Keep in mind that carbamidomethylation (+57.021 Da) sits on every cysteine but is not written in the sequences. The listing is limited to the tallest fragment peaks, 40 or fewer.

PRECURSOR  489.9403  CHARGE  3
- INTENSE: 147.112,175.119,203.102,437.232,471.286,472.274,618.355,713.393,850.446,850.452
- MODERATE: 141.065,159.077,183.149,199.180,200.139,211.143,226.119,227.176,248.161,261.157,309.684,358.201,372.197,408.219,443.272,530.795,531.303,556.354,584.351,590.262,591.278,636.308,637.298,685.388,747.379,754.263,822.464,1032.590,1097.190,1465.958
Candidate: RTNVIEHPLFNK, near certain, 99%
Chemical formula: C66H106N20O18; Precursor error: -0.2 ppm; Bond coverage: 7 of 11; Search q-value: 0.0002; Taxon: Caenorhabditis elegans; Precursor neutral mass: 1466.799 Da
Marked peaks:
- y1, 147.112
- y2, 261.157
- y5++, 309.684
- b3, 372.197
- y3, 408.219
- b9++, 530.795
- a5, 556.354
- b5, 584.351
- y5, 618.355
- b6, 713.393
- b7, 850.452

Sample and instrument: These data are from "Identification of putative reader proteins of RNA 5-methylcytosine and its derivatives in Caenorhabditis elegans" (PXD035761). Sample source (organism): Caenorhabditis elegans. The proteins had been digested by trypsin. Instrument of acquisition: Q Exactive. Peaks come from MaxQuant's processed lists, in which most multiply charged fragments are given as 1+.